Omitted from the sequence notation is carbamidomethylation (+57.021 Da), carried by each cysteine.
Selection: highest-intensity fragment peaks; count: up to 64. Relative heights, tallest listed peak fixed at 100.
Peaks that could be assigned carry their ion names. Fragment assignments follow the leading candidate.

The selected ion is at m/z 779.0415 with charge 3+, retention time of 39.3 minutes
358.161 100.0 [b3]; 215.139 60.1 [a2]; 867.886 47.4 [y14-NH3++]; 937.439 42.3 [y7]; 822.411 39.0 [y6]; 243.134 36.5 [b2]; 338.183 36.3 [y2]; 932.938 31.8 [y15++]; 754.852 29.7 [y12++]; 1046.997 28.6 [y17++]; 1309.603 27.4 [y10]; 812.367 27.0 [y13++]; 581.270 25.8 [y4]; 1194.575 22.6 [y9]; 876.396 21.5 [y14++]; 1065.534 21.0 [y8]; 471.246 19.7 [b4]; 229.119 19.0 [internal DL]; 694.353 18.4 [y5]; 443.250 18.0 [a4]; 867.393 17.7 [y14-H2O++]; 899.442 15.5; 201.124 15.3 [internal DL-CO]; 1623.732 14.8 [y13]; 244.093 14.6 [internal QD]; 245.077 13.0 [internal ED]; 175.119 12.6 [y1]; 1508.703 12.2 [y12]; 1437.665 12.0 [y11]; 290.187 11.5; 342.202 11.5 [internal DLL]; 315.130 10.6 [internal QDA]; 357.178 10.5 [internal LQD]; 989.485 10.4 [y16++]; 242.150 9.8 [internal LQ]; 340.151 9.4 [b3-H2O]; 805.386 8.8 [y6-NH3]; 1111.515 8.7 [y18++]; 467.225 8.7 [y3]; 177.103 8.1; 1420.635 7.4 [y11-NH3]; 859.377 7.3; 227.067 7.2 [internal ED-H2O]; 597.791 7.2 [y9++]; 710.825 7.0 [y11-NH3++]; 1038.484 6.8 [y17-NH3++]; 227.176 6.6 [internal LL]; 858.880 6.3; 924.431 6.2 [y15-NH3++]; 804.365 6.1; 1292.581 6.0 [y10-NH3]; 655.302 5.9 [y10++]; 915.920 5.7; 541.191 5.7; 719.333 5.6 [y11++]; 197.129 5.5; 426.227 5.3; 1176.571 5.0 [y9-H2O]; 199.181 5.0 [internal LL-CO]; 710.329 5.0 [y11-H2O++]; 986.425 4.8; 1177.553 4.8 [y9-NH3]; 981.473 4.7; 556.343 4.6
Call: LEDLLQDAQDEKDQLNEYR (99%)
Mods: none | Elemental formula: C98H155N27O39 | Precursor error: +2.2 ppm | Share of listed intensity explained: 91% | Bond coverage: 18 of 18 | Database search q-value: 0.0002 | Measured neutral mass: 2334.103 Da | Order taken from the database: none

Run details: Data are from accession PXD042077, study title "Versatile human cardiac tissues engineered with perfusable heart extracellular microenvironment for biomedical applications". The origin of the sample is Sus scrofa domesticus. Sample details: material: decellularized heart extracellular matrix hydrogel. Digestion of the proteins employed trypsin. Instrument: Q Exactive HF; fragmentation: HCD.